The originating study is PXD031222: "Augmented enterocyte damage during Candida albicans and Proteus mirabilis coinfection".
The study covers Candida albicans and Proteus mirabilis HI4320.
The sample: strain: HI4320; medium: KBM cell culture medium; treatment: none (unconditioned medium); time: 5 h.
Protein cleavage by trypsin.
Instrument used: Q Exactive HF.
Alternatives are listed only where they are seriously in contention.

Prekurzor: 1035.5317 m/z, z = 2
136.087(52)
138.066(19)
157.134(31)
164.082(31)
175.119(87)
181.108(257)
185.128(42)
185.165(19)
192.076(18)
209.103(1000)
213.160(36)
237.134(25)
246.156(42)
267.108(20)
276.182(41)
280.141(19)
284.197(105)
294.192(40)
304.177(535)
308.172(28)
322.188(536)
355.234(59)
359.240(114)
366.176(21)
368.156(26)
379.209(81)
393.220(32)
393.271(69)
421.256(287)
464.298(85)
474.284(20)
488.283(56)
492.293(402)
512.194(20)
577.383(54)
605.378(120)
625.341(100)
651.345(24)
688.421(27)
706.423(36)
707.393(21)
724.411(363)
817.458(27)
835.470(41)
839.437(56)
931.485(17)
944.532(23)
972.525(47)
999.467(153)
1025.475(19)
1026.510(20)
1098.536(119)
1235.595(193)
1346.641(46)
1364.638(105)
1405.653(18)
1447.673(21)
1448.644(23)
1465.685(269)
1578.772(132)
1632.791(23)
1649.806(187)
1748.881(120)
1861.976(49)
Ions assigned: 175.119 -> y1 +R, 246.156 -> y2 +A, 359.240 -> y3 +L, 488.283 -> y4 +E, 625.341 -> y5 +H, 724.411 -> y6 +V, 839.437 -> y7 +D, 999.467 -> y8 +C(+57.02), 1098.536 -> y9 +V, 1235.595 -> y10 +H, 1364.638 -> y11 +E, 1465.685 -> y12 +T, 1578.772 -> y13 +I, 1649.806 -> y14 +A, 1748.881 -> y15 +V, 1861.976 -> y16 +I, 931.485 -> y16²⁺, 209.103 -> b2 +HA, 322.188 -> b3 +I, 421.256 -> b4 +V, 492.293 -> b5 +A, 605.378 -> b6 +I, 706.423 -> b7 +T, 835.470 -> b8 +E, 972.525 -> b9 +H, 1346.641 -> b12 +VC(+57.02)D, 1447.673 -> y12-H2O, 1632.791 -> y14-NH3, 304.177 -> b3-H2O, 474.284 -> b5-H2O, 688.421 -> b7-H2O, 817.458 -> b8-H2O, 181.108 -> a2, 294.192 -> a3, 464.298 -> a5, 577.383 -> a6, 944.532 -> a9, 157.134 -> internal AI-CO, 185.128 -> internal AI, 185.165 -> internal IV-CO, 213.160 -> internal IV, 237.134 -> internal HV, 267.108 -> internal EH, 284.197 -> internal AIV, 355.234 -> internal AIVA, 366.176 -> internal EHV, 368.156 -> internal TEH, 512.194 -> internal HVC(+57.02)D
Proposed sequence: HAIVAITEHVC(+57.02)DVHELAR (99%)
Mods: carbamidomethylation on C11
Formula: C89H144N28O27S
Calculated mass: 2069.0476 Da
Precursor error: +0.6 ppm
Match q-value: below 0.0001
Stretches of unproven order: H1-A2